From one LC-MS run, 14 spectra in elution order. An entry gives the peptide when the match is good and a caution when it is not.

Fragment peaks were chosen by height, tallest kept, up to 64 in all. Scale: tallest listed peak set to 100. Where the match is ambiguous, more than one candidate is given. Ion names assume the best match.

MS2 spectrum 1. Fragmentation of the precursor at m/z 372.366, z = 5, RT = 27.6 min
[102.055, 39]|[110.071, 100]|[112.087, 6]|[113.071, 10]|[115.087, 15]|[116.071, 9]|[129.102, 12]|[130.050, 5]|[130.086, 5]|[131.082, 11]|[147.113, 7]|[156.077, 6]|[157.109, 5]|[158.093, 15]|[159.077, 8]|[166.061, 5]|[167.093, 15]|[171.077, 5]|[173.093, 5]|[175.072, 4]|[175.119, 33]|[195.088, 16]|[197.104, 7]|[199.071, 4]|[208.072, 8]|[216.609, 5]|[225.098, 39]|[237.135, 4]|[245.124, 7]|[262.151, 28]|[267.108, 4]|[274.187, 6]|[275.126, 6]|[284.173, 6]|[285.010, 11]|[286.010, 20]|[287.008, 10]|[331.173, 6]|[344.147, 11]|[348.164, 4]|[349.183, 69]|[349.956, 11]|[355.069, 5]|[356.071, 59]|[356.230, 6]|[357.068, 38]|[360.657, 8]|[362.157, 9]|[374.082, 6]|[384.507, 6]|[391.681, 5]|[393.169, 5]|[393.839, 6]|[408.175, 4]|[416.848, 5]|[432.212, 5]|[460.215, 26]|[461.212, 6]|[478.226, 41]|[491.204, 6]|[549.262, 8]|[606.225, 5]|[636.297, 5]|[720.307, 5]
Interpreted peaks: {"y1": 175.119, "y2": 262.151, "y3": 349.183, "y4": 478.226, "y5": 549.262, "y6": 636.297, "b2": 225.098, "b3": 362.157, "b4": 491.204, "b5": 606.225, "y1-H2O": 157.109, "y1-NH3": 158.093, "y2-NH3": 245.124, "y3-H2O": 331.173, "y4-H2O": 460.215, "b3-H2O": 344.147, "a2": 197.104, "internal-SA-CO": 131.082, "internal-SA": 159.077, "internal-GH-CO": 167.093, "internal-SS": 175.072, "internal-GH": 195.088, "internal-HE": 267.108, "internal-HH": 275.126, "E immonium": 102.055, "H immonium": 110.071, "R-NH3 immonium": 112.087}
Rank 1: SHHEDRAGHGHSAESSR selected as M+1
Assignment confidence: fairly confident, 90%
Theoretical neutral mass: 1855.8058 Da
Share of listed intensity explained: 61%
Residues the ladder does not order: S1-H2, R6-H11

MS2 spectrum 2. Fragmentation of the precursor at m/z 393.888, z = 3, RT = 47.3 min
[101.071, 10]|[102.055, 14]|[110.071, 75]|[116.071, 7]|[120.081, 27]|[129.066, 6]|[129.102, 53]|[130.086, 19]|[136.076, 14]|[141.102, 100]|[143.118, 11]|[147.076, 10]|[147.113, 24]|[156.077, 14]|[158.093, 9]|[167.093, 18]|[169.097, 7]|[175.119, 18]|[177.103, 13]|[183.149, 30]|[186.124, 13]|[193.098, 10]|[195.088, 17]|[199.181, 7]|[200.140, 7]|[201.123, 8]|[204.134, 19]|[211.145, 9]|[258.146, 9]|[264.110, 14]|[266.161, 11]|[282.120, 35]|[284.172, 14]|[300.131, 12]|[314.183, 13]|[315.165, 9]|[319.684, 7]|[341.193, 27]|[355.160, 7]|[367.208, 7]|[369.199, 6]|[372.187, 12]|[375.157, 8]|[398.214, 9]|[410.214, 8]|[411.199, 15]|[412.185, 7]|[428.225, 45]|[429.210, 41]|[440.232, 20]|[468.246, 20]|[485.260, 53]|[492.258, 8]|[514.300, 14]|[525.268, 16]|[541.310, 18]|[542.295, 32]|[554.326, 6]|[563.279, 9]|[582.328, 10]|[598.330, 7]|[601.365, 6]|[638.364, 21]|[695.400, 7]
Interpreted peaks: {"y1": 147.113, "y2": 284.172, "y3": 341.193, "y4": 428.225, "y5": 541.310, "y6": 638.364, "y6++": 319.684, "b1": 186.124, "b2": 315.165, "b3": 429.210, "b4": 542.295, "y1-H2O": 129.102, "y1-NH3": 130.086, "y2-H2O": 266.161, "y4-H2O": 410.214, "b3-H2O": 411.199, "b3-NH3": 412.185, "b4-NH3": 525.268, "b8-NH3++": 440.232, "a4": 514.300, "internal-ISG": 258.146, "internal-SGH-H2O": 264.110, "internal-SGH": 282.120, "internal-PISGH": 492.258, "E immonium": 102.055, "H immonium": 110.071}
Rank 1: (cam)-KENLPISGHK
Assignment confidence: leaning, 75%
Alternative assignments: other, doubtful, 25%

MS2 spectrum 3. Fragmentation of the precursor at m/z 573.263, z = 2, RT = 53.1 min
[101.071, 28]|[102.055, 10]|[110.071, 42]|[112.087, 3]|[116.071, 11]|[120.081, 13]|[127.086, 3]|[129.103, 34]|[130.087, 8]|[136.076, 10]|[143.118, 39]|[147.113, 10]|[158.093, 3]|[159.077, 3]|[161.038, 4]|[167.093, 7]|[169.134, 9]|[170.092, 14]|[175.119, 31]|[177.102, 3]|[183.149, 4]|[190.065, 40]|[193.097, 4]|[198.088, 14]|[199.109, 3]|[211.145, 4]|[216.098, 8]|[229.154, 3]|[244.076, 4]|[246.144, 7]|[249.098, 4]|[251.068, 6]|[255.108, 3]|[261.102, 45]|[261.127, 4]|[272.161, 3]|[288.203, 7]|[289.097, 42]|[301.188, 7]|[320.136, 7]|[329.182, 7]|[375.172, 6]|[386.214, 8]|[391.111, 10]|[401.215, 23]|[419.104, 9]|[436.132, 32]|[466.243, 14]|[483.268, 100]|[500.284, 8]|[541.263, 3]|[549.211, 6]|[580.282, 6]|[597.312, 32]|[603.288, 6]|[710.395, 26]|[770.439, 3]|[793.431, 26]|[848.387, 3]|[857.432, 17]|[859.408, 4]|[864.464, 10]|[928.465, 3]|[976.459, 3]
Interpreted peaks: {"y1": 175.119, "y3": 386.214, "y4": 483.268, "y5": 597.312, "y6": 710.395, "y7": 857.432, "y8": 928.465, "b2": 289.097, "b3": 436.132, "b4": 549.211, "y1-NH3": 158.093, "y4-NH3": 466.243, "y5-NH3": 580.282, "y7-CH4SO": 793.431, "y8-CH4SO": 864.464, "a1": 190.065, "a2": 261.102, "precursor-CH4SO++": 541.263, "internal-M(ox)L": 261.127, "internal-M(ox)LN": 375.172, "R-NH3 immonium": 112.087}
Rank 1: (cam)-C(cam)AM(ox)LNPPNR
Assignment confidence: leaning, 75%
Alternative assignments: other, doubtful, 25%

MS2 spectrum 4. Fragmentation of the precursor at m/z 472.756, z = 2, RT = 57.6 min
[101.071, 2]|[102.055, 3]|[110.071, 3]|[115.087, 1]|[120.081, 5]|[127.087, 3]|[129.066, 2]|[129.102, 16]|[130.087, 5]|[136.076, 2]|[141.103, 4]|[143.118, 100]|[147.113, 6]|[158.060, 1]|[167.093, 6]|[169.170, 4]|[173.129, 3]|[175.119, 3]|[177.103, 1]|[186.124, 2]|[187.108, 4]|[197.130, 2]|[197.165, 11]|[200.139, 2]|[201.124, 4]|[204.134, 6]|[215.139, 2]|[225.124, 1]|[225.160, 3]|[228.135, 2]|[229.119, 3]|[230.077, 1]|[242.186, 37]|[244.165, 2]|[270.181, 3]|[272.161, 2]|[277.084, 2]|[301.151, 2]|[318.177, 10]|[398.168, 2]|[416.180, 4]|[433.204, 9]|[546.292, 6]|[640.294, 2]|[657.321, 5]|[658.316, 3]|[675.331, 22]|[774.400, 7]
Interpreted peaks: {"y1": 147.113, "y2": 204.134, "y3": 318.177, "y4": 433.204, "y5": 546.292, "y6": 675.331, "y7": 774.400, "b2": 270.181, "y1-H2O": 129.102, "y1-NH3": 130.087, "y2-H2O": 186.124, "y2-NH3": 187.108, "y3-NH3": 301.151, "y4-NH3": 416.180, "y6-H2O": 657.321, "a1": 143.118, "a2": 242.186, "internal-VE-CO": 201.124, "internal-VE": 229.119, "internal-DN": 230.077, "E immonium": 102.055}
Rank 1: (cam)-LVEIDNGK
Assignment confidence: fairly confident, 90%
Theoretical neutral mass: 943.4975 Da
Share of listed intensity explained: 77%
Residues the ladder does not order: none

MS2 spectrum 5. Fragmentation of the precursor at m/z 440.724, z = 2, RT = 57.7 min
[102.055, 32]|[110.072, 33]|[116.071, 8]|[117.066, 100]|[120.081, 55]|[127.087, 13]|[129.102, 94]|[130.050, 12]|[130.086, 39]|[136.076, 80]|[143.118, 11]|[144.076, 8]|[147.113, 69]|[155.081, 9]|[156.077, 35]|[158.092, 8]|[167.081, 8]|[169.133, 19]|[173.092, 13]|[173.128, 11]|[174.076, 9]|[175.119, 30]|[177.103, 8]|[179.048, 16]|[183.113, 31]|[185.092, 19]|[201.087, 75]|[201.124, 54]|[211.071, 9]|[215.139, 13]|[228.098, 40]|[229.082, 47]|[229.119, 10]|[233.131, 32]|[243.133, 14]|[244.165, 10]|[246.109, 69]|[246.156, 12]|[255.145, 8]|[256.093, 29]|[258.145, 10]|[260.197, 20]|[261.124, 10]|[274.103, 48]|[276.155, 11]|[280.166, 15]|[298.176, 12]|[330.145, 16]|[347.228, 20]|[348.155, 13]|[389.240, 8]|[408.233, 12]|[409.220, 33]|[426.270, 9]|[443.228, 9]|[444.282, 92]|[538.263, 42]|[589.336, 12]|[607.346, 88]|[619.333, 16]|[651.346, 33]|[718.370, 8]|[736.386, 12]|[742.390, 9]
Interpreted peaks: {"y1": 147.113, "y2": 260.197, "y3": 347.228, "y4": 444.282, "y5": 607.346, "y6": 736.386, "b2": 274.103, "y1-H2O": 129.102, "y1-NH3": 130.086, "y4-H2O": 426.270, "y5-H2O": 589.336, "y6-H2O": 718.370, "b2-H2O": 256.093, "a1": 117.066, "a2": 246.109, "internal-PSI-H2O": 280.166, "internal-PSI": 298.176, "internal-YPS-H2O": 330.145, "internal-YPS": 348.155, "E immonium": 102.055, "Y immonium": 136.076}
Rank 1: (cam)-SEYPSIK
Assignment confidence: fairly confident, 85%
Alternative assignments: other, doubtful, 15%
Theoretical neutral mass: 879.4338 Da
Share of listed intensity explained: 50%
Residues the ladder does not order: none

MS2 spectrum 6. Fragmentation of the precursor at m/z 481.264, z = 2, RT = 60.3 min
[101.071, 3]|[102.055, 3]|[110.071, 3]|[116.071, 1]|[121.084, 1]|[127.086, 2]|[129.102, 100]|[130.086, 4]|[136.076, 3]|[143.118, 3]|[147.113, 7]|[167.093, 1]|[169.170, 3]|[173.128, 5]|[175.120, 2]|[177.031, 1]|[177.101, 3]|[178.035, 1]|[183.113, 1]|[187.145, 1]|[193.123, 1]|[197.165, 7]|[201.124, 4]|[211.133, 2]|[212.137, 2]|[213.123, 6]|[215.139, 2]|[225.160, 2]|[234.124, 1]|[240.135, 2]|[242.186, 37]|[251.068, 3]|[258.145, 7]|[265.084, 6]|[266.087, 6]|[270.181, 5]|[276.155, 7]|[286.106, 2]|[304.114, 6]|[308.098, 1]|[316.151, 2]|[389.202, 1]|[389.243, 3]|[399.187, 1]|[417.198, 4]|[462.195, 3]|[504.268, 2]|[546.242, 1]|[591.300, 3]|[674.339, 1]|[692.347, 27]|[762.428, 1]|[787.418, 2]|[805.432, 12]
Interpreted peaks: {"y1": 147.113, "y2": 276.155, "y3": 389.243, "y4": 504.268, "y5": 591.300, "y6": 692.347, "y7": 805.432, "b2": 270.181, "y1-NH3": 130.086, "y2-H2O": 258.145, "y6-H2O": 674.339, "y7-H2O": 787.418, "a1": 129.102, "a2": 242.186, "internal-LT-CO": 187.145, "internal-LT": 215.139, "internal-TSD-H2O": 286.106, "internal-TSD": 304.114, "internal-SDI": 316.151, "internal-LTSD": 417.198, "E immonium": 102.055}
Rank 1: (cam)-VLTSDIEK
Assignment confidence: fairly confident, 90%
Theoretical neutral mass: 960.5128 Da
Share of listed intensity explained: 73%
Residues the ladder does not order: none

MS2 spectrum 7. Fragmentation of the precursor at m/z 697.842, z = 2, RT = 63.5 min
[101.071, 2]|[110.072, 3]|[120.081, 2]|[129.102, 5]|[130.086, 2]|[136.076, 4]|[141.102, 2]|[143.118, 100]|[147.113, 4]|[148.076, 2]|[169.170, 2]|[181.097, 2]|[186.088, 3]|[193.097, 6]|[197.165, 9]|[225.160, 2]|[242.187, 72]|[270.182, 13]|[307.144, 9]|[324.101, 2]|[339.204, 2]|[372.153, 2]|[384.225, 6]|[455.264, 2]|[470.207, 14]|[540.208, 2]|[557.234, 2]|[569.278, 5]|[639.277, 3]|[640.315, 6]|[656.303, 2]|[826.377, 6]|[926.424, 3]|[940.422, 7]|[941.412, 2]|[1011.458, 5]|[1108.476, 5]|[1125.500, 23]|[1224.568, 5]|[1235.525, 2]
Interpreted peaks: {"y1": 147.113, "y2": 307.144, "y3": 470.207, "y4": 569.278, "y5": 640.315, "y7": 826.377, "y8": 940.422, "y9": 1011.458, "y10": 1125.500, "y11": 1224.568, "b2": 270.182, "b3": 384.225, "b4": 455.264, "y1-H2O": 129.102, "y1-NH3": 130.086, "y10-NH3": 1108.476, "a1": 143.118, "a2": 242.187, "internal-NA": 186.088, "internal-YC(cam)": 324.101, "internal-ANGE": 372.153, "Y immonium": 136.076}
Rank 1: (cam)-LVNANGEAVYC(cam)K
Assignment confidence: fairly confident, 85%
Alternative assignments: other, doubtful, 15%
Theoretical neutral mass: 1393.6660 Da
Share of listed intensity explained: 86%
Residues the ladder does not order: G6-E7

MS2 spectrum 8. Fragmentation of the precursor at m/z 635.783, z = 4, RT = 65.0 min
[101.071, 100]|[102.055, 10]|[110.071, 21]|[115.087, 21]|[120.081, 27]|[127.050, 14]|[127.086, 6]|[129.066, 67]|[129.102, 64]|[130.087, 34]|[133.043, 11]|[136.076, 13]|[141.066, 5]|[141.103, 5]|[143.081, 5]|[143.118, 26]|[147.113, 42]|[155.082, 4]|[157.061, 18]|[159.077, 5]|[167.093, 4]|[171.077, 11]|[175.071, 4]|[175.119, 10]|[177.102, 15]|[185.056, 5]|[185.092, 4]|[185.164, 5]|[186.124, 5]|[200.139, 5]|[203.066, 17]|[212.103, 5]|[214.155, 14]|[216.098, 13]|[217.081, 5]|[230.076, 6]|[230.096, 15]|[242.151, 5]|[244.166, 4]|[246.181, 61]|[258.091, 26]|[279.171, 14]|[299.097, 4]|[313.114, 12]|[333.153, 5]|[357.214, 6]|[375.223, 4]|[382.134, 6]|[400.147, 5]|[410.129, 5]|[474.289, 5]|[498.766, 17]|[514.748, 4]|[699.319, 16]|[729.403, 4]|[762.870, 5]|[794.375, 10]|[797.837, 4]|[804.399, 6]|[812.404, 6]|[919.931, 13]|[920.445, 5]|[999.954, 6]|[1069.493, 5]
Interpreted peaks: {"y1": 147.113, "y2": 246.181, "y3": 375.223, "y4": 474.289, "y7": 804.399, "y16++": 919.931, "y17++": 999.954, "y18+++": 699.319, "b2": 129.066, "b3": 216.098, "y1-H2O": 129.102, "y1-NH3": 130.087, "y3-H2O": 357.214, "b4-H2O": 313.114, "a2": 101.071, "internal-GP-CO": 127.086, "internal-AS-H2O": 141.066, "internal-GP": 155.082, "internal-AS": 159.077, "internal-SD-CO": 175.071, "internal-SD-H2O": 185.056, "internal-SD": 203.066, "internal-NP": 212.103, "internal-SE": 217.081, "internal-DN": 230.076, "internal-PC(cam)-CO": 230.096, "internal-PC(cam)": 258.091, "E immonium": 102.055, "H immonium": 110.071, "C(cam) immonium": 133.043, "Y immonium": 136.076}
Rank 1: GASDNPC(cam)SEVYHGPH(cam)ANSEVEVK
Assignment confidence: doubtful, 20%
Alternative assignments: GASDNPC(cam)SEVYH(cam)GPHANSEVEVK, doubtful, 15%; other, leaning, 65%
The doubt is over which residue is modified.

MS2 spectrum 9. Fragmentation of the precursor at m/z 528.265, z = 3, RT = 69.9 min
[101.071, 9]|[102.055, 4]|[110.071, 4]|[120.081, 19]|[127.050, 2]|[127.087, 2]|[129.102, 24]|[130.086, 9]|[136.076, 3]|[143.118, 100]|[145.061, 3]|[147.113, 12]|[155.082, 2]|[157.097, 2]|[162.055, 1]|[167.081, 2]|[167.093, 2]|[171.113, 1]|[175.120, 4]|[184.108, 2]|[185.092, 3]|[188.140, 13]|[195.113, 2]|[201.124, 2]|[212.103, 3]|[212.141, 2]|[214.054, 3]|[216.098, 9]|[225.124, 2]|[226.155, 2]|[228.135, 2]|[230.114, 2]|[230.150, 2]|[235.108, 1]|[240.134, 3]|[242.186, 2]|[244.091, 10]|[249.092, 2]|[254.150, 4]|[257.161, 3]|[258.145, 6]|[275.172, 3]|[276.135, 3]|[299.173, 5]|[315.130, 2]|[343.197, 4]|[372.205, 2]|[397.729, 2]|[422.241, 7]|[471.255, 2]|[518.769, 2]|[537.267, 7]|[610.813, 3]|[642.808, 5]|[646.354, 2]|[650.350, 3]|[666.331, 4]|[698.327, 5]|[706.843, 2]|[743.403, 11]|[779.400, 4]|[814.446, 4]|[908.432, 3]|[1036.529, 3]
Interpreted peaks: {"y1": 147.113, "y2": 275.172, "y3": 422.241, "y4": 537.267, "y5": 650.350, "y6": 779.400, "y7": 908.432, "y8": 1036.529, "y8++": 518.769, "y10++": 642.808, "y11++": 706.843, "b1": 171.113, "b2": 299.173, "y1-H2O": 129.102, "y1-NH3": 130.086, "y2-H2O": 257.161, "y2-NH3": 258.145, "y10-CH4SO++": 610.813, "y11-NH3++": 698.327, "a1": 143.118, "internal-QT-H2O": 212.103, "internal-QT": 230.114, "internal-TM(ox)": 249.092, "internal-FQ": 276.135, "Q immonium": 101.071, "E immonium": 102.055, "F immonium": 120.081}
Rank 1: (cam)-LQTM(ox)KEELDFQK
Assignment confidence: fairly confident, 85%
Alternative assignments: other, doubtful, 15%
Theoretical neutral mass: 1581.7709 Da
Share of listed intensity explained: 67%
Residues the ladder does not order: T3-M4

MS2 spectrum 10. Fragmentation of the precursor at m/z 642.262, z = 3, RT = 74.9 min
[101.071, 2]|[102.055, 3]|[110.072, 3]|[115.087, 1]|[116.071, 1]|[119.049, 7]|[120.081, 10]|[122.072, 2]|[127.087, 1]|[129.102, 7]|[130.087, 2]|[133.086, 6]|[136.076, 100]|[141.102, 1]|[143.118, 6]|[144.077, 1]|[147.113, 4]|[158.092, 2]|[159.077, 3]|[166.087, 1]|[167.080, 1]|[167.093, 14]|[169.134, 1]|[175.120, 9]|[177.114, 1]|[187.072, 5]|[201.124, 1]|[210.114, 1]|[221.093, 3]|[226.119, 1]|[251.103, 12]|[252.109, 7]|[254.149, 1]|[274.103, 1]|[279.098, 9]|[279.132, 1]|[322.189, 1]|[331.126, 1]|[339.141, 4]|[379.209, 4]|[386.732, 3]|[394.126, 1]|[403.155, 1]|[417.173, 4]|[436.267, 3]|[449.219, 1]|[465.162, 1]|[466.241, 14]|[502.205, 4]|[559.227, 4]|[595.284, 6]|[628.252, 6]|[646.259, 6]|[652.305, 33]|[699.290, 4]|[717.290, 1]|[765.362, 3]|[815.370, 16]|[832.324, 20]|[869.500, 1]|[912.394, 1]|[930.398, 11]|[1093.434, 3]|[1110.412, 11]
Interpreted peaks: {"y1": 175.120, "y2": 322.189, "y3": 379.209, "y4": 466.241, "y5": 595.284, "y6": 652.305, "y7": 815.370, "y8": 930.398, "b2": 252.109, "b3": 339.141, "b4": 502.205, "b5": 559.227, "b6": 646.259, "b7": 717.290, "b8": 832.324, "b10": 1110.412, "y1-NH3": 158.092, "y4-NH3": 449.219, "y8-H2O": 912.394, "b6-H2O": 628.252, "b7-H2O": 699.290, "a1": 167.093, "internal-SA": 159.077, "internal-AD": 187.072, "internal-YG": 221.093, "internal-SY": 251.103, "internal-SAD": 274.103, "internal-DY": 279.098, "internal-GSAD": 331.126, "internal-DYD": 394.126, "internal-ADYD": 465.162, "E immonium": 102.055, "H immonium": 110.072, "F immonium": 120.081, "Y immonium": 136.076}
Rank 1: (cam)-HGSYGSADYDYGESGFR
Assignment confidence: tentative, 45%
Alternative assignments: H(cam)GSYGSADYDYGESGFR, doubtful, 25%; other, doubtful, 30%
The doubt is over which residue is modified.

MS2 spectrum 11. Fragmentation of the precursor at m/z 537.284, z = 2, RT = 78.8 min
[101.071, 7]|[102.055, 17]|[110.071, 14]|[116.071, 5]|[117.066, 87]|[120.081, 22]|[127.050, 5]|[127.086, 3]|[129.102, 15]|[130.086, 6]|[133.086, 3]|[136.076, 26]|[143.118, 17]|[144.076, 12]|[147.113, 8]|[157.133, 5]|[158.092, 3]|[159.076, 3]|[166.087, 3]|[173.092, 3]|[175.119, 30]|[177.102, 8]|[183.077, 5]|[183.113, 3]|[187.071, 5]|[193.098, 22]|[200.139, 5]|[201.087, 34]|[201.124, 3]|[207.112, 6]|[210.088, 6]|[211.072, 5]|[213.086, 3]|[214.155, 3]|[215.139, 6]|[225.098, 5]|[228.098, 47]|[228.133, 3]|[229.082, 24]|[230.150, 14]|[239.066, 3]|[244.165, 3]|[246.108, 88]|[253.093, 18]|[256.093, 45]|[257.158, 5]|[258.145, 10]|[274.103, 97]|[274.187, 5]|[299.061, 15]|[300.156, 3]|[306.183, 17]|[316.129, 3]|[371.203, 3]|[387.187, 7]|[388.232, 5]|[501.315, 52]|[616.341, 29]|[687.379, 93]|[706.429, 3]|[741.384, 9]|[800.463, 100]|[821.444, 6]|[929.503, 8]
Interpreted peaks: {"y1": 175.119, "y2": 274.187, "y3": 388.232, "y4": 501.315, "y5": 616.341, "y6": 687.379, "y7": 800.463, "y8": 929.503, "b2": 274.103, "b3": 387.187, "y1-NH3": 158.092, "y2-NH3": 257.158, "y3-NH3": 371.203, "b2-H2O": 256.093, "a1": 117.066, "a2": 246.108, "internal-AD-CO": 159.076, "internal-AD": 187.071, "internal-LN-CO": 200.139, "internal-LN": 228.133, "internal-IAD": 300.156, "E immonium": 102.055}
Rank 1: (cam)-SEIADLNVR
Assignment confidence: fairly confident, 90%
Theoretical neutral mass: 1072.5513 Da
Share of listed intensity explained: 61%
Residues the ladder does not order: none

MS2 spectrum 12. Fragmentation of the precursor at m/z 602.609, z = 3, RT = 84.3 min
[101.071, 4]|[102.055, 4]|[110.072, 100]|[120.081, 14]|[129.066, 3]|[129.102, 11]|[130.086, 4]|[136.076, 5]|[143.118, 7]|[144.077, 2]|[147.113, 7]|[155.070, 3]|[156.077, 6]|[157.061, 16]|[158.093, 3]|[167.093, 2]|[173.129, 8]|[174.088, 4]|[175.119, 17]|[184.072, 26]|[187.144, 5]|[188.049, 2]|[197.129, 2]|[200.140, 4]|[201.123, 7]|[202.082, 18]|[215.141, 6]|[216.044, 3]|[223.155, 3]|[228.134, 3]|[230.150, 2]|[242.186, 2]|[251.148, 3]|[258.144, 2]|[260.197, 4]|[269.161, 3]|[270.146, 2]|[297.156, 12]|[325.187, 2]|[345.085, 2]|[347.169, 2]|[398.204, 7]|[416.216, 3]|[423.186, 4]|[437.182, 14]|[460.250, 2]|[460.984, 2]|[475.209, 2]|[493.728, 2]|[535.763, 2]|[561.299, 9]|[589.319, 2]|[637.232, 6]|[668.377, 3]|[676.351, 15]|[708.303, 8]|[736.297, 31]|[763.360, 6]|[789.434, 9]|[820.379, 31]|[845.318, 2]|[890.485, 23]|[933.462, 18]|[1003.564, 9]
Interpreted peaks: {"y1": 175.119, "y3": 347.169, "y3++": 174.088, "y4": 460.250, "y5": 561.299, "y7": 763.360, "y8": 820.379, "y9": 933.462, "y10++": 535.763, "b5": 637.232, "b6": 736.297, "b7++": 437.182, "b8++": 493.728, "y1-NH3": 158.093, "a6": 708.303, "internal-TV-CO": 173.129, "internal-TL-CO": 187.144, "internal-TL-H2O": 197.129, "internal-TV": 201.123, "internal-TL": 215.141, "internal-LGS": 258.144, "H immonium": 110.072, "Y immonium": 136.076}
Rank 1: M(ox)NE(-h2o)YTVHLGSDTLGDR
Assignment confidence: tentative, 50%
Alternative assignments: M(ox)NEYT(-h2o)VHLGSDTLGDR, doubtful, 35%; other, doubtful, 15%
The doubt is over which residue is modified.

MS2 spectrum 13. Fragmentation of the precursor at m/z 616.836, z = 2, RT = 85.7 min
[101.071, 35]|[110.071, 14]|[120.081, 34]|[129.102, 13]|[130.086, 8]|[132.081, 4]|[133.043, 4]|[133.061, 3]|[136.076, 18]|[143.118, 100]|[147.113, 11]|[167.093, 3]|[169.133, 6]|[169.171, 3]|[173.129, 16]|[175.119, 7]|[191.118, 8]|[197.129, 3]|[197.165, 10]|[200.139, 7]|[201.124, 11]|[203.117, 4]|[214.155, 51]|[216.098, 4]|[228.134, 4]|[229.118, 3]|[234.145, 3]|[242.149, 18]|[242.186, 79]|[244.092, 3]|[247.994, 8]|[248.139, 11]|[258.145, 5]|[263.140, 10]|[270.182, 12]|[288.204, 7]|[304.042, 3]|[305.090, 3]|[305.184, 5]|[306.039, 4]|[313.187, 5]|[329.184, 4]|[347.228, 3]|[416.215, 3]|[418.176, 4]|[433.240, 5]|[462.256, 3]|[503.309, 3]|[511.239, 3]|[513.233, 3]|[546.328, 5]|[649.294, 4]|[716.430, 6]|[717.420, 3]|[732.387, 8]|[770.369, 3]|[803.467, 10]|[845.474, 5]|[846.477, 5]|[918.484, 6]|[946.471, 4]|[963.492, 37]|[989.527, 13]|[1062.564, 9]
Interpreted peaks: {"y1": 147.113, "y2": 234.145, "y3": 305.184, "y4": 433.240, "y5": 546.328, "y7": 716.430, "y8": 803.467, "y9": 963.492, "y10": 1062.564, "b2": 270.182, "y1-H2O": 129.102, "y1-NH3": 130.086, "y4-NH3": 416.215, "y9-NH3": 946.471, "a1": 143.118, "a2": 242.186, "internal-LQ-CO": 214.155, "internal-LQ": 242.149, "internal-SGL": 258.145, "internal-C(cam)SG": 305.090, "internal-LQA": 313.187, "internal-C(cam)SGL": 418.176, "Q immonium": 101.071, "C(cam) immonium": 133.043}
Rank 1: (cam)-LVC(cam)SGLLQASK
Assignment confidence: fairly confident, 90%
Theoretical neutral mass: 1231.6595 Da
Share of listed intensity explained: 62%
Residues the ladder does not order: G5-L6

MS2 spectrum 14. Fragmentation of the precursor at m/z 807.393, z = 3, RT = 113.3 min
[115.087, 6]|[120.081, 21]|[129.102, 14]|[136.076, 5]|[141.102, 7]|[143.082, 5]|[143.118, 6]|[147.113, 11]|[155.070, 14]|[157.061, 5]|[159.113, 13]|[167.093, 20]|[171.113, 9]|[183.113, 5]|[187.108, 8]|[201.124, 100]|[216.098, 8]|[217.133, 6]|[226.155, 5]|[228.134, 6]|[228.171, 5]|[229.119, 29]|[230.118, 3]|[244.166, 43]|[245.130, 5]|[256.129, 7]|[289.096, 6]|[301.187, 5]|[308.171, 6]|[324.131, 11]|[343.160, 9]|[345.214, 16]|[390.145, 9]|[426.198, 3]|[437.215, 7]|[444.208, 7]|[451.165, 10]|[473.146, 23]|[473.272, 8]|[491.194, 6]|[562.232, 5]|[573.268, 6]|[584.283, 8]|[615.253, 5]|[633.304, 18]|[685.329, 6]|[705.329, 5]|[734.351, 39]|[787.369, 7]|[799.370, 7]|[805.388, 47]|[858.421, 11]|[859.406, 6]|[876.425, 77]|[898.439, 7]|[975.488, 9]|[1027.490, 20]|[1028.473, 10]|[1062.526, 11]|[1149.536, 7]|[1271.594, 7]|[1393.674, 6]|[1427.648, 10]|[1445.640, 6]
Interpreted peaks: {"y1": 147.113, "y2": 244.166, "y3": 345.214, "y4": 473.272, "y5": 633.304, "y6": 734.351, "y7": 805.388, "y8": 876.425, "y9": 975.488, "y10": 1062.526, "y13": 1393.674, "b2": 229.119, "b3": 343.160, "b4": 444.208, "b7": 898.439, "b8": 1027.490, "b10": 1271.594, "y1-H2O": 129.102, "y2-H2O": 226.155, "y4-H2O++": 228.134, "y8-H2O": 858.421, "y8-NH3": 859.406, "b4-H2O": 426.198, "b5-H2O": 573.268, "b12-H2O": 1427.648, "a2": 201.124, "internal-AA-CO": 115.087, "internal-AA": 143.082, "internal-VA-CO": 143.118, "internal-SV-CO": 159.113, "internal-VA": 171.113, "internal-SV": 187.108, "internal-NT": 216.098, "internal-PF-CO": 217.133, "internal-PF": 245.130, "internal-C(cam)Q": 289.096, "internal-LH(cam)": 308.171, "internal-H(cam)E": 324.131, "internal-TC(cam)Q": 390.145, "internal-LH(cam)E": 437.215, "internal-TC(cam)QT": 491.194, "internal-FLH(cam)E": 584.283, "F immonium": 120.081}
Rank 1: DLNTFLH(cam)EPFSSVAATC(cam)QTPK
Assignment confidence: leaning, 70%
Alternative assignments: other, doubtful, 30%

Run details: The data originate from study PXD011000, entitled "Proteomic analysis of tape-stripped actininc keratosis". The sample was prepared from Homo sapiens. Experimental condition: material: skin stratum corneum (tape strip); clinical group: normal skin. Proteolytic enzyme: trypsin. The instrument in this experiment was Q Exactive; ions were fragmented by HCD.